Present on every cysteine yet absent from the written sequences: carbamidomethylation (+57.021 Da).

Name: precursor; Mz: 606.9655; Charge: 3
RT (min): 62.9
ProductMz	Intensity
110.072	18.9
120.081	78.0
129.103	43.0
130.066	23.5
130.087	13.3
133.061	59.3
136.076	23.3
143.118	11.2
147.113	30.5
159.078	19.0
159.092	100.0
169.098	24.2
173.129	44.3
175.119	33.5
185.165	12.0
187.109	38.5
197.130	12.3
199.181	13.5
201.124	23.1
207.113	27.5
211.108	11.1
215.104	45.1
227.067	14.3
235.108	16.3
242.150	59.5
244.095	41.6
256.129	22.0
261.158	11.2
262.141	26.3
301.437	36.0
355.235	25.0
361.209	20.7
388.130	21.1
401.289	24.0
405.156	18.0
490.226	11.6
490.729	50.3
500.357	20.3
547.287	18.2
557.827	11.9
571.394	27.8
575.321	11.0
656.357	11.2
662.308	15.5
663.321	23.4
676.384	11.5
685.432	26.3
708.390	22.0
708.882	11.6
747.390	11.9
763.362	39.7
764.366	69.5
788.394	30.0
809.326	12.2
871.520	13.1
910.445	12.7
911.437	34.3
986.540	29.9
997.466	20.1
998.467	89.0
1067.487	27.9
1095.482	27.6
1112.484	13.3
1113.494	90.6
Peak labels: 175.119 -> y1; 401.289 -> y3; 500.357 -> y4; 571.394 -> y5; 685.432 -> y6; 871.520 -> y7; 986.540 -> y8; 557.827 -> y9 2+; 708.390 -> y12 2+; 788.394 -> y13 2+; 244.095 -> b2; 227.067 -> b2-NH3; 159.092 -> W immonium
Interpretation: DQCTAEKDWNAVLLR, very high, 99%
Error: +0.9 ppm
Intensity explained: 21%
Source protein: UDP-glucose 4-epimerase (gale, F1Q5H4)
Location: 170-184
Taxon: Danio rerio
Neutral mass: 1817.875 Da

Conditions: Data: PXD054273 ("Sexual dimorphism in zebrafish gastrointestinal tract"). Sample organism: Danio rerio. Protein cleavage by trypsin. MS/MS on Q Exactive HF, fragmentation by HCD.